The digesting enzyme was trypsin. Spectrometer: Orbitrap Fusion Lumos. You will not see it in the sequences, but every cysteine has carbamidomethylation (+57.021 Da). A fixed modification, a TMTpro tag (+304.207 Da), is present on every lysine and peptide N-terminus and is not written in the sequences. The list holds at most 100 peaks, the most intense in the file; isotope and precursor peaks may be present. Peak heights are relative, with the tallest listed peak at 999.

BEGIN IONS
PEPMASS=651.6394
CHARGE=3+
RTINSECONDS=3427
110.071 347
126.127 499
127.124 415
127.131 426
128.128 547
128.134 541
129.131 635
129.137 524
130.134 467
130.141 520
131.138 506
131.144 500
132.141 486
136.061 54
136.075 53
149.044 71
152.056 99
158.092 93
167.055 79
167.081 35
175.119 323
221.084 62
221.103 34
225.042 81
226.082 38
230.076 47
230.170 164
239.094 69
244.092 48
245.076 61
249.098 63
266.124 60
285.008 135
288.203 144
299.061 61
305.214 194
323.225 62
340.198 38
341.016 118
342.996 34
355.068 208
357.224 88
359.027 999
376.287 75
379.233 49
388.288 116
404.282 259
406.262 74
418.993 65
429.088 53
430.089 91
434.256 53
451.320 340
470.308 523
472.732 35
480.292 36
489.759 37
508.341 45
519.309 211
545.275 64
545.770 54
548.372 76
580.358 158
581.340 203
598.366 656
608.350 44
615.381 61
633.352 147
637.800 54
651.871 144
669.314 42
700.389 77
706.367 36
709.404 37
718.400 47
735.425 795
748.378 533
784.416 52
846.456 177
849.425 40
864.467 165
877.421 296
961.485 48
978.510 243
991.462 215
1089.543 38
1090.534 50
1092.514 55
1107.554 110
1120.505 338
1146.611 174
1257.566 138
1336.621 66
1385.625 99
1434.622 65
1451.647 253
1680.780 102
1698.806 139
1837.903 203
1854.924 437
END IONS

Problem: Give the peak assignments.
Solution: 175.119 y1, 288.203 y2, 404.282 b1, 519.309 b2, 633.352 b3, 748.378 b4, 877.421 b5, 991.462 b6, 1120.505 b7, 1257.566 b8, 1385.625 b9, 158.092 y1-17, 357.224 y3-98, 470.308 y4-98, 598.366 y5-98, 735.425 y6-98, 864.467 y7-98, 978.510 y8-98, 489.759 y8-98^2, 1107.554 y9-98, 1336.621 y11-98, 1451.647 y12-98, 376.287 a1, 849.425 a5, 1092.514 a7, 226.082 EN-18 internal, 230.076 DN internal, 244.092 EN internal, 245.076 DE internal, 266.124 HQ internal, 110.071 imm. H, 305.214 tag ion, 126.127 reporter ion, 127.124 reporter ion, 127.131 reporter ion, 128.128 reporter ion, 128.134 reporter ion, 129.131 reporter ion, 129.137 reporter ion, 130.134 reporter ion, 130.141 reporter ion, 131.138 reporter ion, 131.144 reporter ion, 132.141 reporter ion

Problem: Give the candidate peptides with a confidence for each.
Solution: VDNDENEHQLS[+79.9663]LR
Confidence in the match: 99%

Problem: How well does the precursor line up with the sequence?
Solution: The calculated m/z equals 651.6393; accordingly, the error equals +0.1 ppm.

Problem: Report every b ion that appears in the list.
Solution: b1, b2, b3, b4, b5, b6, b7, b8 and b9.

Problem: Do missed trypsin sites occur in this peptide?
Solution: Zero missed sites.